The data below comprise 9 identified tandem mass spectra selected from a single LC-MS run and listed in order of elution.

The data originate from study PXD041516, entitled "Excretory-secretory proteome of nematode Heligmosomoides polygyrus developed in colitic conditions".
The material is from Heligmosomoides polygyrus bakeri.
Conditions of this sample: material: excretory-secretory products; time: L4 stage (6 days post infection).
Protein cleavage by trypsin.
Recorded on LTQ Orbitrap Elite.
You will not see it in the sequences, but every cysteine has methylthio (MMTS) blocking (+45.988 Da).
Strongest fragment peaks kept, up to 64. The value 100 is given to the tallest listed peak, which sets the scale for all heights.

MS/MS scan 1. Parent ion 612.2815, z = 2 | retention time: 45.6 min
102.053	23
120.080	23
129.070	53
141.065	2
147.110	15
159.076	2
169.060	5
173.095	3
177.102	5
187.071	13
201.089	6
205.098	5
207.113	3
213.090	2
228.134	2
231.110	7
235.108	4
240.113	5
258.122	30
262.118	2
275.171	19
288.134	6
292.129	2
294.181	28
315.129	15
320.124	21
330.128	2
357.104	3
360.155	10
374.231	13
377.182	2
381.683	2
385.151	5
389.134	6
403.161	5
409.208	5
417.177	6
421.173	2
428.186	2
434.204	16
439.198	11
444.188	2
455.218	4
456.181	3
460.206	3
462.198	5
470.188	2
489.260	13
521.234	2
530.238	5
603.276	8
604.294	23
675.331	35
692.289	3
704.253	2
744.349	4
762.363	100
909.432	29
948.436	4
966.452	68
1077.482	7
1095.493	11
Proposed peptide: GAEGFSADDVQK 0.99
Order taken from the database: G1-A2, D9-V10
Peak assignments:
102.053	23	Imm-E
120.080	23	Imm-F
129.070	53	?
141.065	2	internal SA-18
147.110	15	y1
159.076	2	internal SA
169.060	5	internal EG-18
173.095	3	?
177.102	5	internal GF-28
187.071	13	internal EG
201.089	6	internal AE
205.098	5	internal GF
207.113	3	internal FS-28
213.090	2	?
228.134	2	internal VQ
231.110	7	?
235.108	4	internal FS
240.113	5	?
258.122	30	?
262.118	2	?
275.171	19	y2
288.134	6	?
292.129	2	internal GFS
294.181	28	?
315.129	15	b4
320.124	21	?
330.128	2	internal DDV
357.104	3	?
360.155	10	?
374.231	13	?
377.182	2	?
381.683	2	y7^2
385.151	5	?
389.134	6	?
403.161	5	?
409.208	5	?
417.177	6	?
421.173	2	internal EGFS
428.186	2	?
434.204	16	a5
439.198	11	?
444.188	2	b5-18
455.218	4	y8^2
456.181	3	?
460.206	3	?
462.198	5	b5
470.188	2	?
489.260	13	y4
521.234	2	?
530.238	5	?
603.276	8	parent-18^2
604.294	23	y5
675.331	35	y6
692.289	3	?
704.253	2	?
744.349	4	y7-18
762.363	100	y7
909.432	29	y8
948.436	4	y9-18
966.452	68	y9
1077.482	7	y10-18
1095.493	11	y10

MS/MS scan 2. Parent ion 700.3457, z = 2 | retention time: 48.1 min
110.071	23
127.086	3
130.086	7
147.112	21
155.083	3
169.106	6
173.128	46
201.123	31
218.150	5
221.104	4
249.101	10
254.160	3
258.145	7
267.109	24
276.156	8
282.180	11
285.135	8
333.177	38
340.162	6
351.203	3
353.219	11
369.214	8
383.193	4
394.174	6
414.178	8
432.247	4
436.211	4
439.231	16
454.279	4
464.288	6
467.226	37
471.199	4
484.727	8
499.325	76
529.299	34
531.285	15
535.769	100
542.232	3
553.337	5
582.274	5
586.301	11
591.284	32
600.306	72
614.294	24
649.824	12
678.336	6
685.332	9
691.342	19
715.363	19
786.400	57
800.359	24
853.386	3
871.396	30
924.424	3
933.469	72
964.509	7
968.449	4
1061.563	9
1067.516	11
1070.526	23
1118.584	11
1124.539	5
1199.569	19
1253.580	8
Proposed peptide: TVEHFADAPVGEK 0.99
Order taken from the database: none
Peak assignments:
110.071	23	Imm-H
127.086	3	?
130.086	7	y1-17
147.112	21	y1
155.083	3	?
169.106	6	?
173.128	46	a2
201.123	31	b2
218.150	5	?
221.104	4	?
249.101	10	?
254.160	3	?
258.145	7	y2-18
267.109	24	internal EH
276.156	8	y2
282.180	11	?
285.135	8	internal HF
333.177	38	y3
340.162	6	?
351.203	3	?
353.219	11	?
369.214	8	?
383.193	4	internal DAPV
394.174	6	?
414.178	8	internal EHF
432.247	4	y4
436.211	4	?
439.231	16	a4
454.279	4	?
464.288	6	?
467.226	37	b4
471.199	4	internal HFAD
484.727	8	b9^2
499.325	76	?
529.299	34	y5
531.285	15	?
535.769	100	y10^2
542.232	3	?
553.337	5	?
582.274	5	?
586.301	11	a5
591.284	32	y11-18^2
600.306	72	?
614.294	24	b5
649.824	12	y12^2
678.336	6	?
685.332	9	b6
691.342	19	parent-18^2
715.363	19	y7
786.400	57	y8
800.359	24	b7
853.386	3	b8-18
871.396	30	b8
924.424	3	?
933.469	72	y9
964.509	7	?
968.449	4	b9
1061.563	9	?
1067.516	11	b10
1070.526	23	y10
1118.584	11	?
1124.539	5	b11
1199.569	19	y11
1253.580	8	b12

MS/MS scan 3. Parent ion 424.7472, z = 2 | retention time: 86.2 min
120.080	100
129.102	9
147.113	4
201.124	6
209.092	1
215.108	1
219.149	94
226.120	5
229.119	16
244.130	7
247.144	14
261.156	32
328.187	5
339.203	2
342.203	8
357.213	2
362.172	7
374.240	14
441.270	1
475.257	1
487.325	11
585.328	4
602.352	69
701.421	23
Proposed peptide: FVDLLNK 0.99
Order taken from the database: none
Peak assignments:
120.080	100	Imm-F
129.102	9	y1-18
147.113	4	y1
201.124	6	internal DL-28
209.092	1	?
215.108	1	?
219.149	94	a2
226.120	5	?
229.119	16	internal DL
244.130	7	y2-17
247.144	14	b2
261.156	32	y2
328.187	5	internal VDL
339.203	2	?
342.203	8	internal DLL
357.213	2	y3-17
362.172	7	b3
374.240	14	y3
441.270	1	internal VDLL
475.257	1	b4
487.325	11	y4
585.328	4	y5-17
602.352	69	y5
701.421	23	y6

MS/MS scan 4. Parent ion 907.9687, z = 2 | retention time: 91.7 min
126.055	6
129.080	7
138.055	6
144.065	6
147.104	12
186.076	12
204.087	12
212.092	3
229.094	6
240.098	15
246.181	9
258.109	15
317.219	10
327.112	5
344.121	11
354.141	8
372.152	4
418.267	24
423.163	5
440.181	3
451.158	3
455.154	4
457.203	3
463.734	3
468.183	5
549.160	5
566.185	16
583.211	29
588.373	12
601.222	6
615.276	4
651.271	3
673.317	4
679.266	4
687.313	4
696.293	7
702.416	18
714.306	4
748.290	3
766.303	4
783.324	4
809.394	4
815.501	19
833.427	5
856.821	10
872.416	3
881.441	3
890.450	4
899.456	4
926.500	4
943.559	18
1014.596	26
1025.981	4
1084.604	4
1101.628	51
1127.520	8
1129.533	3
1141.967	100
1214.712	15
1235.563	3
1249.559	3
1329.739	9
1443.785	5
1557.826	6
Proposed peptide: EQNNDLSAQLNGITAVK 0.99
Order taken from the database: E1-Q2, G12-I13, V16-K17
Peak assignments:
126.055	6	?
129.080	7	?
138.055	6	?
144.065	6	?
147.104	12	?
186.076	12	?
204.087	12	?
212.092	3	?
229.094	6	internal NN
240.098	15	b2-18
246.181	9	y2
258.109	15	b2
317.219	10	y3
327.112	5	?
344.121	11	internal NND
354.141	8	b3-18
372.152	4	b3
418.267	24	y4
423.163	5	?
440.181	3	?
451.158	3	?
455.154	4	?
457.203	3	internal NNDL
463.734	3	?
468.183	5	b4-18
549.160	5	?
566.185	16	?
583.211	29	b5-18
588.373	12	y6
601.222	6	b5
615.276	4	?
651.271	3	?
673.317	4	?
679.266	4	?
687.313	4	?
696.293	7	b6-18
702.416	18	y7
714.306	4	b6
748.290	3	?
766.303	4	?
783.324	4	b7-18
809.394	4	?
815.501	19	y8
833.427	5	?
856.821	10	?
872.416	3	?
881.441	3	?
890.450	4	?
899.456	4	parent-17^2
926.500	4	?
943.559	18	y9
1014.596	26	y10
1025.981	4	?
1084.604	4	y11-17
1101.628	51	y11
1127.520	8	?
1129.533	3	?
1141.967	100	?
1214.712	15	y12
1235.563	3	?
1249.559	3	?
1329.739	9	y13
1443.785	5	y14
1557.826	6	y15

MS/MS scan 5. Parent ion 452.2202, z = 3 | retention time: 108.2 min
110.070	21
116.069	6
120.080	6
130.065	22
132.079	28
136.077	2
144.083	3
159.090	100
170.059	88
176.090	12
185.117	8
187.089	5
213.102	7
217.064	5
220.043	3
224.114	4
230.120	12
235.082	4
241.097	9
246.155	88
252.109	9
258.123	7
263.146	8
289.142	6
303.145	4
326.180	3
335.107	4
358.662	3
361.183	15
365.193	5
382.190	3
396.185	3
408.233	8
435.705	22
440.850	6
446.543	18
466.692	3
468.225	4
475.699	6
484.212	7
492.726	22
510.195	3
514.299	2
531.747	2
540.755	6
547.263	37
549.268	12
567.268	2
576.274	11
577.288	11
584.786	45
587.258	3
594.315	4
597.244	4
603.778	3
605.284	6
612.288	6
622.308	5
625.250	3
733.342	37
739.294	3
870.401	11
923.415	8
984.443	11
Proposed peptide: WAINHWWDAR 0.99
Order taken from the database: A9-R10
Peak assignments:
110.070	21	Imm-H
116.069	6	?
120.080	6	?
130.065	22	?
132.079	28	?
136.077	2	?
144.083	3	?
159.090	100	Imm-W
170.059	88	?
176.090	12	?
185.117	8	?
187.089	5	?
213.102	7	?
217.064	5	?
220.043	3	?
224.114	4	internal NH-28
230.120	12	?
235.082	4	?
241.097	9	?
246.155	88	y2
252.109	9	internal NH
258.123	7	b2
263.146	8	?
289.142	6	?
303.145	4	b5-17^2
326.180	3	?
335.107	4	?
358.662	3	y5-17^2
361.183	15	y3
365.193	5	internal INH
382.190	3	?
396.185	3	b6-17^2
408.233	8	?
435.705	22	y6^2
440.850	6	?
446.543	18	parent-17^3
466.692	3	?
468.225	4	b4-17
475.699	6	?
484.212	7	y7-17^2
492.726	22	y7^2
510.195	3	?
514.299	2	?
531.747	2	?
540.755	6	y8-17^2
547.263	37	y4
549.268	12	y8^2
567.268	2	?
576.274	11	y9-17^2
577.288	11	?
584.786	45	y9^2
587.258	3	?
594.315	4	a5
597.244	4	?
603.778	3	?
605.284	6	b5-17
612.288	6	?
622.308	5	b5
625.250	3	internal HWWD
733.342	37	y5
739.294	3	?
870.401	11	y6
923.415	8	?
984.443	11	y7

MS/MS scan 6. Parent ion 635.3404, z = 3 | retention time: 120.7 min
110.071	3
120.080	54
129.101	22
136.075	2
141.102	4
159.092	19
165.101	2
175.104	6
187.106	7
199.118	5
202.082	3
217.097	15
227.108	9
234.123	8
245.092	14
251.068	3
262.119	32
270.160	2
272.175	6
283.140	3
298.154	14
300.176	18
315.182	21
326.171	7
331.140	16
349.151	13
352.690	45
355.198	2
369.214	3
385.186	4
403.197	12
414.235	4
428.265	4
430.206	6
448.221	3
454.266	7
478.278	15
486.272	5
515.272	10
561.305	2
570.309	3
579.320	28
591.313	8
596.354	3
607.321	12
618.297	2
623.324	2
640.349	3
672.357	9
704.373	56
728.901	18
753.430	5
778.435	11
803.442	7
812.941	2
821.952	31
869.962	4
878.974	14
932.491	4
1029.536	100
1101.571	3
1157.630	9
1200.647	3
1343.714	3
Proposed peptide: FNSVLWKPEVPEGVFR 0.99
Order taken from the database: G13-R16
Peak assignments:
110.071	3	?
120.080	54	Imm-F
129.101	22	?
136.075	2	?
141.102	4	?
159.092	19	Imm-W
165.101	2	?
175.104	6	?
187.106	7	?
199.118	5	?
202.082	3	internal NS
217.097	15	?
227.108	9	?
234.123	8	a2
245.092	14	b2-17
251.068	3	?
262.119	32	b2
270.160	2	?
272.175	6	?
283.140	3	?
298.154	14	?
300.176	18	?
315.182	21	internal WK
326.171	7	internal PEV
331.140	16	b3-18
349.151	13	b3
352.690	45	y6^2
355.198	2	internal KPE
369.214	3	?
385.186	4	?
403.197	12	?
414.235	4	internal NSVL
428.265	4	internal LWK
430.206	6	b4-18
448.221	3	b4
454.266	7	internal KPEV
478.278	15	y4
486.272	5	internal SVLW
515.272	10	y9^2
561.305	2	b5
570.309	3	y10-18^2
579.320	28	y10^2
591.313	8	?
596.354	3	?
607.321	12	y5
618.297	2	?
623.324	2	?
640.349	3	b11-18^2
672.357	9	y11^2
704.373	56	y6
728.901	18	y12^2
753.430	5	?
778.435	11	y13^2
803.442	7	y7
812.941	2	y14-18^2
821.952	31	y14^2
869.962	4	y15-18^2
878.974	14	y15^2
932.491	4	y8
1029.536	100	y9
1101.571	3	b9
1157.630	9	y10
1200.647	3	b10
1343.714	3	y11

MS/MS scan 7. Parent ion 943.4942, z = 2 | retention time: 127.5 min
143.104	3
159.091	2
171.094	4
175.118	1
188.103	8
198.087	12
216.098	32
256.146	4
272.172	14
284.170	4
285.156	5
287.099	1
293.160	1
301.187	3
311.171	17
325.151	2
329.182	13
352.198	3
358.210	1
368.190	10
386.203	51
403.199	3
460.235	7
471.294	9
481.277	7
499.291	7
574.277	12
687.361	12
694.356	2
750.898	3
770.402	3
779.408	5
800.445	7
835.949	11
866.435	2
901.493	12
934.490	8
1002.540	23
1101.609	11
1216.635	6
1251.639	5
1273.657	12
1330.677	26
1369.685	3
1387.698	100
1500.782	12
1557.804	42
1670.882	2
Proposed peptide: NTIGIGGGDVTTLLNGMPR 0.99
Order taken from the database: N1-T2, G16-M17
Peak assignments:
143.104	3	?
159.091	2	?
171.094	4	?
175.118	1	y1
188.103	8	a2
198.087	12	b2-18
216.098	32	b2
256.146	4	?
272.172	14	y2
284.170	4	?
285.156	5	internal LNG
287.099	1	internal GGGD
293.160	1	?
301.187	3	a3
311.171	17	b3-18
325.151	2	?
329.182	13	b3
352.198	3	?
358.210	1	a4
368.190	10	b4-18
386.203	51	b4
403.199	3	?
460.235	7	y4
471.294	9	a5
481.277	7	b5-18
499.291	7	b5
574.277	12	y5
687.361	12	y6
694.356	2	y14^2
750.898	3	y15^2
770.402	3	y16-18^2
779.408	5	y16^2
800.445	7	y7
835.949	11	y17^2
866.435	2	b10-18
901.493	12	y8
934.490	8	parent-18^2
1002.540	23	y9
1101.609	11	y10
1216.635	6	y11
1251.639	5	?
1273.657	12	y12
1330.677	26	y13
1369.685	3	y14-18
1387.698	100	y14
1500.782	12	y15
1557.804	42	y16
1670.882	2	y17

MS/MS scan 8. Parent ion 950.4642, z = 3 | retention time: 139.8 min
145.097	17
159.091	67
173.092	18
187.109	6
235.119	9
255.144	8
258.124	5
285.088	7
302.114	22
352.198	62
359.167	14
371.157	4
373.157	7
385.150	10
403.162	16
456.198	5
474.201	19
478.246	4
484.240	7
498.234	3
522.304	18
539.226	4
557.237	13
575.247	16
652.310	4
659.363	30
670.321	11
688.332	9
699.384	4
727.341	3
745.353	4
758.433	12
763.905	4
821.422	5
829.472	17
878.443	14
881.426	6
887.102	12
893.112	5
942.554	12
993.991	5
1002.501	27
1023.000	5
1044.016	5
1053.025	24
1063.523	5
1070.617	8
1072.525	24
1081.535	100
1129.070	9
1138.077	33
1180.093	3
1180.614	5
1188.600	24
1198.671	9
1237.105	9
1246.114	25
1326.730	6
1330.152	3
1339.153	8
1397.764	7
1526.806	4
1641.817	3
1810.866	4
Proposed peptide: TAWDTLGTTFNDEAQQQLAVHGLPHV 0.99
Order taken from the database: T1-A2, T9-F10, G22-L23, H25-V26
Peak assignments:
145.097	17	a2
159.091	67	Imm-W
173.092	18	b2
187.109	6	?
235.119	9	internal PH
255.144	8	y2
258.124	5	internal AW
285.088	7	?
302.114	22	internal WD
352.198	62	y3
359.167	14	b3
371.157	4	?
373.157	7	?
385.150	10	internal WDT-18
403.162	16	internal WDT
456.198	5	?
474.201	19	b4
478.246	4	?
484.240	7	?
498.234	3	?
522.304	18	y5
539.226	4	?
557.237	13	b5-18
575.247	16	b5
652.310	4	?
659.363	30	y6
670.321	11	b6-18
688.332	9	b6
699.384	4	y13^2
727.341	3	b7-18
745.353	4	b7
758.433	12	y7
763.905	4	y14^2
821.422	5	y15^2
829.472	17	y8
878.443	14	y16^2
881.426	6	?
887.102	12	?
893.112	5	?
942.554	12	y9
993.991	5	y18-17^2
1002.501	27	y18^2
1023.000	5	?
1044.016	5	y19-18^2
1053.025	24	y19^2
1063.523	5	?
1070.617	8	y10
1072.525	24	y20-18^2
1081.535	100	y20^2
1129.070	9	y21-18^2
1138.077	33	y21^2
1180.093	3	y22-17^2
1180.614	5	?
1188.600	24	y22^2
1198.671	9	y11
1237.105	9	y23-18^2
1246.114	25	y23^2
1326.730	6	y12
1330.152	3	y24-18^2
1339.153	8	y24^2
1397.764	7	y13
1526.806	4	y14
1641.817	3	?
1810.866	4	?

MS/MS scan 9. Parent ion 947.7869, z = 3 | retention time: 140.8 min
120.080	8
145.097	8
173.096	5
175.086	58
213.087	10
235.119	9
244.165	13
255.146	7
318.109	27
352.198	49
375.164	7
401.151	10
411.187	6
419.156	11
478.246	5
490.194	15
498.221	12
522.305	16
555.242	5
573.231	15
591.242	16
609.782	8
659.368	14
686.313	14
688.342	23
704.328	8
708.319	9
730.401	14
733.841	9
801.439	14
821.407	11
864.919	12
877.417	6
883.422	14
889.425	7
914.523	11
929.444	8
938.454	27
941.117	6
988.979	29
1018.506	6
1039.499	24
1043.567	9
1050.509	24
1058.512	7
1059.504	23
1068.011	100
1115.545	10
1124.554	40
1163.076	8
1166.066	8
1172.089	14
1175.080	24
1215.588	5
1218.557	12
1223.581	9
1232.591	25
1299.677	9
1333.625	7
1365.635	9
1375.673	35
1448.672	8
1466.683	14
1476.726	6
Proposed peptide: (-17.03)-QAIDSPMLHNQFTPDITQIDDSFPK 0.90
Order taken from the database: Q1-D4, P6-M7, L8-Q11, P14-I16, T17-Q18, D20-F23, P24-K25
Peak assignments:
120.080	8	Imm-F
145.097	8	?
173.096	5	?
175.086	58	?
213.087	10	?
235.119	9	?
244.165	13	y2
255.146	7	?
318.109	27	?
352.198	49	?
375.164	7	?
401.151	10	?
411.187	6	b4
419.156	11	?
478.246	5	?
490.194	15	?
498.221	12	b5
522.305	16	?
555.242	5	?
573.231	15	?
591.242	16	?
609.782	8	b11^2
659.368	14	?
686.313	14	?
688.342	23	y12^2
704.328	8	?
708.319	9	y6
730.401	14	?
733.841	9	b13^2
801.439	14	?
821.407	11	y7
864.919	12	?
877.417	6	?
883.422	14	?
889.425	7	?
914.523	11	?
929.444	8	?
938.454	27	?
941.117	6	?
988.979	29	?
1018.506	6	?
1039.499	24	?
1043.567	9	?
1050.509	24	y9
1058.512	7	y18^2
1059.504	23	?
1068.011	100	?
1115.545	10	?
1124.554	40	?
1163.076	8	?
1166.066	8	?
1172.089	14	?
1175.080	24	?
1215.588	5	?
1218.557	12	b11
1223.581	9	?
1232.591	25	?
1299.677	9	?
1333.625	7	?
1365.635	9	b12
1375.673	35	y12
1448.672	8	b13-18
1466.683	14	b13
1476.726	6	y13